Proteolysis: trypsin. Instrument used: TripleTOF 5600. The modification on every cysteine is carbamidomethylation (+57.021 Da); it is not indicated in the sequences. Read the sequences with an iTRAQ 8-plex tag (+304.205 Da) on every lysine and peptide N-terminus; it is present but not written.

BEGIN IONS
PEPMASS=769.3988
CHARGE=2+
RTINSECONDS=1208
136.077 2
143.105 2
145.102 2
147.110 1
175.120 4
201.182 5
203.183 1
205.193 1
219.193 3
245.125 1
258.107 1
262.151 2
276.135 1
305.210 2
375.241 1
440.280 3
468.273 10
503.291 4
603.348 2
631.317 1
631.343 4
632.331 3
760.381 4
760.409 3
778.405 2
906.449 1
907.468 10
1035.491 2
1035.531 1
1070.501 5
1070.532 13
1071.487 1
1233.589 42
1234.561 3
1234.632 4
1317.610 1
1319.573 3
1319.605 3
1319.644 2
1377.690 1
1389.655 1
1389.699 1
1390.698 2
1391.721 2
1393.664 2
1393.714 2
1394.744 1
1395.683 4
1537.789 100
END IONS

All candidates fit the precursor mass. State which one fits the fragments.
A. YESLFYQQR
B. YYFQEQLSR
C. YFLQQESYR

Result: B, YYFQEQLSR. b and y ions that find a matching peak: 3 for A, 13 for B and 3 for C.

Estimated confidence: 99%
Explained peaks: 136.08 imm. Y; 175.12 y1; 245.13 y2-NH3; 262.15 y2; 305.21 intact tag; 375.24 y3; 440.28 a1; 468.27 b1; 503.29 y4; 603.35 a2; 631.34 b2; 632.33 y5; 760.38 y6; 760.41 p-H2O++; 778.41 b3; 906.45 b4; 907.47 y7; 1035.49 b5; 1070.53 y8; 1537.79 p